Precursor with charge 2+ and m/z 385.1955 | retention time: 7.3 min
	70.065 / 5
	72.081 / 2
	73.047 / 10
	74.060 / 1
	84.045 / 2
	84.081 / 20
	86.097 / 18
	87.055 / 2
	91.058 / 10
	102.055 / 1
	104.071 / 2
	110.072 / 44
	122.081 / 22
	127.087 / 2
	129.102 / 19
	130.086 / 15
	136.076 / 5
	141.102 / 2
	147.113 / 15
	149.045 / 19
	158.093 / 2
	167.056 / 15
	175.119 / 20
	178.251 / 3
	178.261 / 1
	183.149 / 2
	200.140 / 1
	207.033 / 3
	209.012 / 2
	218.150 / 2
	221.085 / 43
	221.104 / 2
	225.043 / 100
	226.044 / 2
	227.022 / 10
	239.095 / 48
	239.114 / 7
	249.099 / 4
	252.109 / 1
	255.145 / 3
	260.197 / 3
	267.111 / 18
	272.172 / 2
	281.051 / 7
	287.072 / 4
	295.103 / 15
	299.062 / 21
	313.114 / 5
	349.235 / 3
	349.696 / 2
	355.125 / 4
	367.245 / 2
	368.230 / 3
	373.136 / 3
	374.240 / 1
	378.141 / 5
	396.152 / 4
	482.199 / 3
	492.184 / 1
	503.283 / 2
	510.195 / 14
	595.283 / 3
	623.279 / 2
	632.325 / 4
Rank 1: HEGIADK
Estimated confidence: 30%
Other contenders: HEGLADK, probability 30%; something unlisted, probability 40%
Neutral mass: 768.376 Da
Assignments for the leading candidate:
  110.072 immonium H
  84.081 immonium K-17
  129.102 y1-18
  267.111 b2
  86.097 immonium L/I
  147.113 y1
  130.086 y1-17
  239.114 a2
  632.325 y6
  249.099 b2-18
  595.283 a6
  623.279 b6
  503.283 y5
  84.045 immonium E-18
  102.055 immonium E

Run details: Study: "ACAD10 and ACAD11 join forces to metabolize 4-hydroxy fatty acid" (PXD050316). Source organism: Homo sapiens. Experimental condition: material: cell lysate affinity pull-down; extract: anti-HA pull-down. The digestion used trypsin. Acquired on Orbitrap Fusion Lumos with HCD.